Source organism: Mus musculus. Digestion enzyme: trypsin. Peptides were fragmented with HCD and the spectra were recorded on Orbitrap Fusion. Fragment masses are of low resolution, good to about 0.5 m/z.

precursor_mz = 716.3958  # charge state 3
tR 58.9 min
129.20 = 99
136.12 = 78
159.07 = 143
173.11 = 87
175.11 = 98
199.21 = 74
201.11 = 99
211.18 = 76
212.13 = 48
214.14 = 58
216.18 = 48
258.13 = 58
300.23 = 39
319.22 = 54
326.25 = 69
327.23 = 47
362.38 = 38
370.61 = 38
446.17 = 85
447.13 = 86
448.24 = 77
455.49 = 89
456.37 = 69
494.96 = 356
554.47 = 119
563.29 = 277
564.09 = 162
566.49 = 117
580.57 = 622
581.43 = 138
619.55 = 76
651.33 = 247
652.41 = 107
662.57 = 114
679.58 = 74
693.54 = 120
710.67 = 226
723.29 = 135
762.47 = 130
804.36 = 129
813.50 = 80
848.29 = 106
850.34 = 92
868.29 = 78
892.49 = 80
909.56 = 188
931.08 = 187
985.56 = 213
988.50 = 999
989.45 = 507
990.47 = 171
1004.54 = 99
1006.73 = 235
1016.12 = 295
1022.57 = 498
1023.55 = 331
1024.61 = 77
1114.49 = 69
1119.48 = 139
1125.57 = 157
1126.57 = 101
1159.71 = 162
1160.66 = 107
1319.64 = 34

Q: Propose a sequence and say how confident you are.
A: {"GRIPVLSWIHPESQATVTR": "very high, 99%"}

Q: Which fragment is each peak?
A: 159.07 immonium W; 175.11 y1; 214.14 b2; 258.13 y2-H2O; 327.23 b3; 362.38 b7++; 455.49 b8++; 494.96 y9++; 554.47 y10-H2O++; 563.29 y10++; 580.57 b10++; 693.54 b12++; 710.67 precursor-H2O+++; 762.47 y7; 892.49 b8-NH3; 909.56 b8; 988.50 y9; 989.45 y9 M+1; 1022.57 b9; 1023.55 b9 M+1; 1125.57 y10; 1126.57 y10 M+1; 1159.71 b10; 1160.66 b10 M+1